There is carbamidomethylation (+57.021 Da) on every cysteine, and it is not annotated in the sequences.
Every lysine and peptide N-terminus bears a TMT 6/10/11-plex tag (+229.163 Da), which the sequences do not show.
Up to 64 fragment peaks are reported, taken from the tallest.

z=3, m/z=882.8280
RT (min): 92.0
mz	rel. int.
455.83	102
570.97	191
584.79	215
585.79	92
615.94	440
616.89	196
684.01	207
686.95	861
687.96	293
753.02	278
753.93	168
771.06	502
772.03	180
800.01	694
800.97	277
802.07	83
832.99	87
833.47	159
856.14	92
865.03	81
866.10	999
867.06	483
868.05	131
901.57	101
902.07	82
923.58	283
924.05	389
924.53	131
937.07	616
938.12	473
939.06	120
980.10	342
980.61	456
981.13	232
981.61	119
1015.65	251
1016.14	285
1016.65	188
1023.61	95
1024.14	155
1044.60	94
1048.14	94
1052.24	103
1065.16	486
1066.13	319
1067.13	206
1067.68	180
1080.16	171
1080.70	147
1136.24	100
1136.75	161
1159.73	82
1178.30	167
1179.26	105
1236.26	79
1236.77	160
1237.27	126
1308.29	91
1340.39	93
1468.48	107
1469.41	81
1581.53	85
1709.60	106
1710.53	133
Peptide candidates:
  VLELSIPASAEQ[Deamidated]IQHLAGAIAER [65%]
  VLELSIPASAEQIQ[Deamidated]HLAGAIAER [10%]
  another sequence or form [25%]
Observed mass: 2645.462 Da
Assigned peaks (first sequence):
570.97 b3
615.94 y6
616.89 y6 iso1
684.01 b4
686.95 y7
687.96 y7 iso1
753.02 b5-H2O
771.06 b5
772.03 b5 iso1
800.01 y8
800.97 y8 iso1
833.47 y16++
856.14 a6
866.10 b6-H2O
867.06 b6-H2O iso1
924.05 b15++
937.07 y9
980.61 b16++
1016.14 b17++
1044.60 b18++
1048.14 y10-NH3
1052.24 b8
1065.16 y10
1066.13 y10 iso1
1080.16 b19++
1136.75 b20++
1159.73 y22++
1178.30 y11
1179.26 y11 iso1
1236.77 b22++
1468.48 b12
1469.41 b12 iso1
1581.53 b13
1709.60 b14
1710.53 b14 iso1

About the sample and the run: The analysed material came from Homo sapiens. Conditions of this sample: material: lens capsule; fraction: 29% acetonitrile elution step. For digestion, trypsin was used. The mass spectrometer used was Orbitrap Fusion, with CID as the fragmentation method. Low-resolution MS/MS; allow 0.5 m/z on fragment masses.